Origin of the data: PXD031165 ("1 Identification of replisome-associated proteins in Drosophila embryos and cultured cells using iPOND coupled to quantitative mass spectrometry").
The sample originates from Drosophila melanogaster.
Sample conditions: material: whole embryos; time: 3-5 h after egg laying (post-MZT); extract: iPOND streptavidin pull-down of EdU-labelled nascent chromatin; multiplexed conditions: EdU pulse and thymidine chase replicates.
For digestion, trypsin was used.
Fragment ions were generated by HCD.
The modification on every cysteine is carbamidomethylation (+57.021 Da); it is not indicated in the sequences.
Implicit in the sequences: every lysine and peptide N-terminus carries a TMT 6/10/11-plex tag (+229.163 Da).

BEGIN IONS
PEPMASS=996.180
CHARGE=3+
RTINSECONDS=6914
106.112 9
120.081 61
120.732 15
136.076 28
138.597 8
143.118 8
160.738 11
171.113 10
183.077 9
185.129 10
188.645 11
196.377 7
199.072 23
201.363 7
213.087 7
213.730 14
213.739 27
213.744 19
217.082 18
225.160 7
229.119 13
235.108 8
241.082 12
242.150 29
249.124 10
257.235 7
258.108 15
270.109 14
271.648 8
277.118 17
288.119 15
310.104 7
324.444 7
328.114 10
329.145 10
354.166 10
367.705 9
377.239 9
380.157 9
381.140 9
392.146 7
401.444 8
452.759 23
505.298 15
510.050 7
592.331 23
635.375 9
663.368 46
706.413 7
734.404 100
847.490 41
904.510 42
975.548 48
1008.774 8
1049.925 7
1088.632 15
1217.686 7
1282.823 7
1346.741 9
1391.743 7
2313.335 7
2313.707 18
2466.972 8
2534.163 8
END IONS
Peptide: FQSAAIGALQEASEAYLVGLFEDTNL
Confidence: good
Mods: only the fixed ones | Formula: C132[13C]4H209N30[15N]O44 | Theoretical neutral mass: 2985.5174 Da | Bond coverage: 9 of 25 | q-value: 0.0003 | From protein: Histone H3.3A (His3.3A, C0HL66) | Precursor neutral mass: 2985.518 Da | Stretches of unproven order: Q10-L26
Fragment ions: 734.40 b5, 120.08 imm. F, 975.55 b8, 663.37 b4, 904.51 b7, 847.49 b6, 242.15 internal-LQ, 136.08 imm. Y, 592.33 b3, 199.07 internal-SE-H2O, 217.08 internal-SE, 277.12 internal-FE, 258.11 internal-QE, 288.12 internal-EAS, 1088.63 b9, 505.30 b2, 270.11 internal-EAS-H2O, 229.12 y2-NH3, 185.13 internal-AI, 171.11 internal-IG, 329.15 internal-QEA, 249.12 internal-FE-CO, 635.38 a4, 377.24 b1, 143.12 internal-IG-CO, 235.11 internal-AY, 392.15 internal-FED, 706.41 a5